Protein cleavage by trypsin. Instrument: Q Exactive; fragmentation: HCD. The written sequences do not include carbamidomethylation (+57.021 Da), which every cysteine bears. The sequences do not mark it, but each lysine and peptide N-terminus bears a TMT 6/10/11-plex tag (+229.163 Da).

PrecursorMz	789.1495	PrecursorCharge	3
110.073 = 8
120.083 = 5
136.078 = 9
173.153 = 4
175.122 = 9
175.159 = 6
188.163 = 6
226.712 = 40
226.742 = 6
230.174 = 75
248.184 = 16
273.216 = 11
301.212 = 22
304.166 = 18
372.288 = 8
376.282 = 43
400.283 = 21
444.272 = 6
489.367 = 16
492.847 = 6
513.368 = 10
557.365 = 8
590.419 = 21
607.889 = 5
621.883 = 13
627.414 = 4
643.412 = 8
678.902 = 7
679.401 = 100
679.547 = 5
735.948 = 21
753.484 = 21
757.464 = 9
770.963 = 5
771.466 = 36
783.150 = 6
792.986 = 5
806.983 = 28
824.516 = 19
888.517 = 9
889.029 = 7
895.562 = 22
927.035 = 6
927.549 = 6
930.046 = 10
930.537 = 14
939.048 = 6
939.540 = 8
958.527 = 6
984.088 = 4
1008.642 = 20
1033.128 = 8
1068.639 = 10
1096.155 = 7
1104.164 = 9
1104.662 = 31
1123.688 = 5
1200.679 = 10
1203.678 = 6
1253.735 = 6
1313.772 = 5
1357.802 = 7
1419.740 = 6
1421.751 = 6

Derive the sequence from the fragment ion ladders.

The precursor has m/z 789.1495 and charge 3+, which gives a neutral mass of 2364.427 Da.

y ions: C-terminus first, starting mass water plus a proton (19.018):
y1 376.282: +357.264 = K(+229.16)
y2 489.367: +113.085 = L/I
y3 590.419: +101.052 = T
y4 753.484: +163.065 = Y
y5 824.516: +71.032 = A
y6 895.562: +71.046 = A
y7 1008.642: +113.080 = L/I
y8 1123.688: +115.046 = D
Delta mass, final y ion to intact peptide (MH+): 1241.75 = a gap of unknown composition

b series read N-terminus first; origin at a proton (1.007):
b1 301.212: +300.205 = A with the terminal +229.16
b2 400.283: +99.071 = V
b3 513.368: +113.085 = L/I
b4 627.414: +114.046 = N
b ion 1357.802: +730.388 = a gap of unknown composition

b 627.414 plus y 1123.688 differs from the neutral mass plus two protons by 615.34 = a gap of unknown composition

These steps get as far as AVLN[615.34 Da]DLAAYTLK, leaving the gaps open. Each L may be isoleucine.

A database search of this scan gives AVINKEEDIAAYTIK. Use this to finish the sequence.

K[+229.1629]EE accounts for the 615.34 gap (calc. 615.343).
The whole peptide comes to 2364.387 Da, against 2364.427 measured.

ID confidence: very high, 99%
What each peak is:
y1	376.282
y2	489.367
y3	590.419
y4	753.484
y5	824.516
y6	895.562
y7	1008.642
y8	1123.688
y12++	927.035
y14++	1033.128
b1	301.212
b2	400.283
b3	513.368
b4	627.414
b5++	492.847
b6++	557.365
b7++	621.883
b8	1357.802
b8++	679.401
b9++	735.948
b10++	771.466
b11++	806.983
b12++	888.517
b13++	939.048
b13-H2O++	930.046
b13-NH3++	930.537
a1	273.216
a2	372.288
prec-H2O+++	783.150
Imm-Y	136.078
cleaved tag	230.174
b12++ iso1	889.029
y12++ iso1	927.549
b13++ iso1	939.540